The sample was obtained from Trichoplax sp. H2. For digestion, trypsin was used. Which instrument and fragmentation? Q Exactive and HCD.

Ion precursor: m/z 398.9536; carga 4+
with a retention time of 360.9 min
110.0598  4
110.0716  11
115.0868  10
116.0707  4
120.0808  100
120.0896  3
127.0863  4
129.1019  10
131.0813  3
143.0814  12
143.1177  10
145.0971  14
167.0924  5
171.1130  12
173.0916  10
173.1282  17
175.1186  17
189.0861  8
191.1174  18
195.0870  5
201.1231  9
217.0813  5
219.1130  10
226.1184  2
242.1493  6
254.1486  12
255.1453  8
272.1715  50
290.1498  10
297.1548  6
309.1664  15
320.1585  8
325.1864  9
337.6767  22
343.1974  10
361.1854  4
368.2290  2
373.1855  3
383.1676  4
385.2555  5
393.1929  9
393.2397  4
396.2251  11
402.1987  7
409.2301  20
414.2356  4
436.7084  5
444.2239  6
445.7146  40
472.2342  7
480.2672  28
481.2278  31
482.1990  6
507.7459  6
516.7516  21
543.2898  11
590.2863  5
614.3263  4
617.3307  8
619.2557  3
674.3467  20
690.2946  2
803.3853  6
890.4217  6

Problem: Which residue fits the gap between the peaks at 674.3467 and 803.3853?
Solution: That is a gap of 129.0386, so it matches glutamate (E) (residue mass 129.0426).

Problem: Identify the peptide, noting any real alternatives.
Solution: ATVAAFAASEGHAHPR
Assignment confidence: almost certain, 99%
Close rivals: none close

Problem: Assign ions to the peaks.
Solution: 120.08 F immonium; 272.17 y_2; 445.71 y_8^2; 481.23 y_9^2; 480.27 y_4; 337.68 y_6^2; 516.75 y_10^2; 409.23 y_3; 674.35 y_6; 191.12 int AF-CO; 175.12 y_1; 173.13 int TV-CO; 309.17 y_5^2; 145.10 a_2; 143.08 int AA; 171.11 int VA; 254.15 b_3-H2O; 110.07 H immonium; 543.29 b_6-H2O; 396.23 b_5-H2O; 173.09 b_2; 343.20 b_4; 115.09 int AA-CO; 219.11 int AF; 143.12 int VA-CO; 290.15 int AAF; 201.12 int TV; 393.19 y_7-H2O^2; 325.19 b_4-H2O; 255.15 y_2-NH3; 189.09 int SE-CO; 617.33 y_5; 402.20 y_7^2; 507.75 y_10-H2O^2; 803.39 y_7; 890.42 y_8; 242.15 int VAA; 195.09 int GH; 217.08 int SE; 590.29 y_11^2; 436.71 y_8-H2O^2; 167.09 int GH-CO; 414.24 b_5; 614.33 b_7-H2O; 361.19 int AAFA

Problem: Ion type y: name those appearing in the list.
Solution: y1, y2, y3, y4, y5, y6, y7, y8, y9, y10 and y11.

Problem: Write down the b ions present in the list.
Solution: b2, b4 and b5.

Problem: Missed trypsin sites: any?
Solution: No.

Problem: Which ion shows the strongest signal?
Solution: The peak at m/z 120.0808 belongs to F immonium, i.e. the immonium ion of phenylalanine.